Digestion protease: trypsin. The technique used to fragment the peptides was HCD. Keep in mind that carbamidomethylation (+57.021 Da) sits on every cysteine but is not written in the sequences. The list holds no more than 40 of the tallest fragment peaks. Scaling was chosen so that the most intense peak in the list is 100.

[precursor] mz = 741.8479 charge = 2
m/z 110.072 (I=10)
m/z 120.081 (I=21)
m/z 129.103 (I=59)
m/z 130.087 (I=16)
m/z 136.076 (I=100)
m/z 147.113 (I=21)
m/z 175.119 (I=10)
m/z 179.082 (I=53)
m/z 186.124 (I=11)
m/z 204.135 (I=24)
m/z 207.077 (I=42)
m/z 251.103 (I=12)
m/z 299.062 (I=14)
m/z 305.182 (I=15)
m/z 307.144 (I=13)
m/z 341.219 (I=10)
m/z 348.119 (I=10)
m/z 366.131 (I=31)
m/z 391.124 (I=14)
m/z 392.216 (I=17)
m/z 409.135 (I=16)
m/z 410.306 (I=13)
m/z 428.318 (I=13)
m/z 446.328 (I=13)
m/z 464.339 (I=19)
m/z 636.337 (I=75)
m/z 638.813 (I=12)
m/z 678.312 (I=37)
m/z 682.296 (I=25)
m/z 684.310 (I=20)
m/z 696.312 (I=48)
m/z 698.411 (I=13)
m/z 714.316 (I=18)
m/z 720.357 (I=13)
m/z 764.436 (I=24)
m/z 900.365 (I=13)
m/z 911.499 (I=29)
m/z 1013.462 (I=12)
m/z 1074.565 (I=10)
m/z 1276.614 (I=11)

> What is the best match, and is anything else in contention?
[+43.0058]-YSDYFKPFSTGK (high)

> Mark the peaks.
147.113 → y1
204.135 → y2
305.182 → y3
392.216 → y4
636.337 → y6
764.436 → y7
911.499 → y8
1074.565 → y9
1276.614 → y11
638.813 → y11++
207.077 → b1
409.135 → b3
129.103 → y1-H2O
130.087 → y1-NH3
186.124 → y2-H2O
391.124 → b3-H2O
179.082 → a1
348.119 → internal SDY-H2O
366.131 → internal SDY
120.081 → immonium F
136.076 → immonium Y

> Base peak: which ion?
The peak at m/z 136.076 is assigned to immonium Y, which represents the immonium ion of tyrosine.

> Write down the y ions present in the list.
y1, y2, y3, y4, y6, y7, y8, y9 and y11.

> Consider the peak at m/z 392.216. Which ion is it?
m/z 392.216 is y4: the last 4 residues (STGK), charge 1+.